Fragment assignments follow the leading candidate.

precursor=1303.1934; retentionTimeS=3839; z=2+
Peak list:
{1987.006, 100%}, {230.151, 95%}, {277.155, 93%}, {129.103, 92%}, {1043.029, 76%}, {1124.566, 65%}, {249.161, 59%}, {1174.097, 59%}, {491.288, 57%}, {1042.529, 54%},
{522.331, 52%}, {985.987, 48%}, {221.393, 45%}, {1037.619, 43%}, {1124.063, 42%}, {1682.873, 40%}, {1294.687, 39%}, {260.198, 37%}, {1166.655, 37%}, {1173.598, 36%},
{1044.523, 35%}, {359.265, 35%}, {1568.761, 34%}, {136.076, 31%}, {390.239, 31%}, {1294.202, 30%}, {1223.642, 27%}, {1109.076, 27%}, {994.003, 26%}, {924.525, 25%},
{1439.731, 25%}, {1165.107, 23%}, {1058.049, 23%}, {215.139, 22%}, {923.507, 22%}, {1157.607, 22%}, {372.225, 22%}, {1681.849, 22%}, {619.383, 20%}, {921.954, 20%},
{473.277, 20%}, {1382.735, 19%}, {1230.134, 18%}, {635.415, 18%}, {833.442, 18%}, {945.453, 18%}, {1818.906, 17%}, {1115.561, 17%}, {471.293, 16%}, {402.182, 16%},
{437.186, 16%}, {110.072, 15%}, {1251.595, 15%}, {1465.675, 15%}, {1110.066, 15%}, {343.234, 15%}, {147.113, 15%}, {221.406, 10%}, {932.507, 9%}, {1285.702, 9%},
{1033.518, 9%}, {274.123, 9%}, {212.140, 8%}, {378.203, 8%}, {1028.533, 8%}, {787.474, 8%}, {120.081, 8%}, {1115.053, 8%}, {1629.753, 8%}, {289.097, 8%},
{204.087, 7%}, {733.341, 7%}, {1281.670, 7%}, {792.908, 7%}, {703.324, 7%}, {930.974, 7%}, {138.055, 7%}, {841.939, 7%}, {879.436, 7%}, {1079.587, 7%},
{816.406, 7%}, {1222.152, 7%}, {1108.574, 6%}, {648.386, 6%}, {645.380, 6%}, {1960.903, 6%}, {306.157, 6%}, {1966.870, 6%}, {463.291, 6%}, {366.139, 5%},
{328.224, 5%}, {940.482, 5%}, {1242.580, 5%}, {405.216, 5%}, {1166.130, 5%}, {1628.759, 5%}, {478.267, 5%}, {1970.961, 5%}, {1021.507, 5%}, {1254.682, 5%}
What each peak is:
m/z 147.113: y1
m/z 260.198: y2
m/z 359.265: y3
m/z 522.331: y4
m/z 635.415: y5
m/z 923.507: y7
m/z 1079.587: y9
m/z 1223.642: y11
m/z 1568.761: y14
m/z 1681.849: y15
m/z 1818.906: y16
m/z 1987.006: y18
m/z 994.003: y18++
m/z 1058.049: y19++
m/z 1108.574: y20++
m/z 1165.107: y21++
m/z 277.155: b2
m/z 390.239: b3
m/z 491.288: b4
m/z 619.383: b5
m/z 787.474: b7
m/z 924.525: b8
m/z 1037.619: b9
m/z 1166.655: b10
m/z 1382.735: b12
m/z 1682.873: b16
m/z 841.939: b16++
m/z 921.954: b17++
m/z 1970.961: b18
m/z 985.987: b18++
m/z 1042.529: b19++
m/z 1124.063: b20++
m/z 1173.598: b21++
m/z 1230.134: b22++
m/z 129.103: y1-H2O
m/z 372.225: b3-H2O
m/z 473.277: b4-H2O
m/z 1033.518: b19-H2O++
m/z 1115.053: b20-H2O++
m/z 1115.561: b20-NH3++
m/z 249.161: a2
m/z 463.291: a4
m/z 1294.202: precursor-H2O++
m/z 1294.687: precursor-NH3++
m/z 212.140: int(TK-H2O)
m/z 215.139: int(LT)
m/z 230.151: int(TK)
m/z 289.097: int(C(+57.02)Q)
m/z 306.157: int(PAH)
m/z 328.224: int(LLT)
m/z 343.234: int(LTK)
m/z 402.182: int(C(+57.02)QL)
m/z 405.216: int(QLY)
m/z 110.072: imm. H
m/z 136.076: imm. Y
m/z 1043.029: b19++ M+1
m/z 1124.566: b20++ M+1
m/z 1174.097: b21++ M+1
Putative peptide: YLLTKPAHIESEGSGVC(+57.02)QLYVLK
How sure: 0.99
PTMs: carbamidomethylation on C17; Formula: C118H189N29O35S; Matched intensity: 79%; Protein's organism: Homo sapiens

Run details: In terms of species, the sample is from Homo sapiens. Proteins were proteolysed with trypsin. Ion dissociation was performed by HCD.